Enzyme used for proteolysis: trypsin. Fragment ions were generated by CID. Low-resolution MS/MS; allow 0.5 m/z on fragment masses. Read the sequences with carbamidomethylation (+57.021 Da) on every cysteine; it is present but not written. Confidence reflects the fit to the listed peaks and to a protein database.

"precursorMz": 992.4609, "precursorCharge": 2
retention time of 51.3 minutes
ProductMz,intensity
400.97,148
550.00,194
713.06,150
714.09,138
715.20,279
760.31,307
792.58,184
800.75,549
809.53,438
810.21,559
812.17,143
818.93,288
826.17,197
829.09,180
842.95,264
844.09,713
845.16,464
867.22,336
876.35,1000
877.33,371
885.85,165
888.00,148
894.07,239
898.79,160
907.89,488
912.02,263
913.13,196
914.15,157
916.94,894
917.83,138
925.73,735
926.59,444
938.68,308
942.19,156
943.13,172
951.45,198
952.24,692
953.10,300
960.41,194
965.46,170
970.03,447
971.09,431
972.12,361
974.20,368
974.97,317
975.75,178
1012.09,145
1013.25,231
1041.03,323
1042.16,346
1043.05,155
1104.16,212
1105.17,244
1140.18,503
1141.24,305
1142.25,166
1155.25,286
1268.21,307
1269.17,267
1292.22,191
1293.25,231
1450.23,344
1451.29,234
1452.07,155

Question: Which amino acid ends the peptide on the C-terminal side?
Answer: D (aspartate).

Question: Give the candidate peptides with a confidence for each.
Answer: WLATDKEPYSTSASVDVD (prob. 99%)

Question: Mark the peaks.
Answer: b16++ (876.35), b17++ (925.73), b7 (844.09), y11 (1140.18), b7 isotope (845.16), y11 isotope (1141.24), b6 (715.20), y16++ (842.95), b9 (1104.16), b7-H2O (826.17), b11 (1292.22)

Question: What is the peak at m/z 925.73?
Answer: m/z 925.73 = b17++; the first 17 residues (WLATDKEPYSTSASVDV), charge 2+.

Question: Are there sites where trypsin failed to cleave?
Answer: missed=1; after K6.

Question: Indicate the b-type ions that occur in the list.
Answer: b6, b7, b9, b11, b16 and b17.